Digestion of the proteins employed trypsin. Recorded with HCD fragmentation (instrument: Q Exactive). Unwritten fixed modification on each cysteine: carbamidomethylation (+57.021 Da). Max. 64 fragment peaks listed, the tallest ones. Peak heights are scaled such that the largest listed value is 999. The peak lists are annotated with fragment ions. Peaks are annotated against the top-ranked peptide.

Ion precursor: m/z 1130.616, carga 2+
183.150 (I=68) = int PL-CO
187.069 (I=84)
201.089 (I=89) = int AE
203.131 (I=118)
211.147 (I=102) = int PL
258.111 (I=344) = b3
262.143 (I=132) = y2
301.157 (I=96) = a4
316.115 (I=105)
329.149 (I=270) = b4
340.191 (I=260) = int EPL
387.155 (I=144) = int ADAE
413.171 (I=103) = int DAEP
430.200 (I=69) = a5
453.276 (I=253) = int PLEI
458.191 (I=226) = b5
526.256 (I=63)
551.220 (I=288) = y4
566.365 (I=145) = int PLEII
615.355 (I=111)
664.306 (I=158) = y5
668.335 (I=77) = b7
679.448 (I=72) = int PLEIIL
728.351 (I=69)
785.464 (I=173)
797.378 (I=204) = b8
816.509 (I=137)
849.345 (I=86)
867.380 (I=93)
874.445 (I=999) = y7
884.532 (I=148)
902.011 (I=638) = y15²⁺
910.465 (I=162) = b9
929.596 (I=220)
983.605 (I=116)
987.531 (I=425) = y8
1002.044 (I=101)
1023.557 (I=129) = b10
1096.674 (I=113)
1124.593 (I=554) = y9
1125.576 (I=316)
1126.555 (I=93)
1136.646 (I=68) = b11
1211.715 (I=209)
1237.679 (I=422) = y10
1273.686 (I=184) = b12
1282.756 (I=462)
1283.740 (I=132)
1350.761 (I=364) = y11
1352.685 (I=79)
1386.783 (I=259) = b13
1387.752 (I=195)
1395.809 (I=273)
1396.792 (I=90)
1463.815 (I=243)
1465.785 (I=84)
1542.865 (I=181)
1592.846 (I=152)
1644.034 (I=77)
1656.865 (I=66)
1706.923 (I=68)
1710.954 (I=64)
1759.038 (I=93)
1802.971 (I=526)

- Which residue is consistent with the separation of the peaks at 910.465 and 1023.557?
  Peak-to-peak difference 113.092; matches leucine or isoleucine (L/I), residue mass 113.084.

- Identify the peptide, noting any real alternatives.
  AADAEPLEIILHLPLLCEDK
Assignment confidence: 0.99

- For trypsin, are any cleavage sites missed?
  The peptide contains none.

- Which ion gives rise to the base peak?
  The ion at m/z 874.445 is y7, corresponding to the last 7 residues (PLLCEDK), charge 1+.

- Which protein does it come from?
  NHP2-like protein 1 (SNU13, P55769), residues 57 to 76.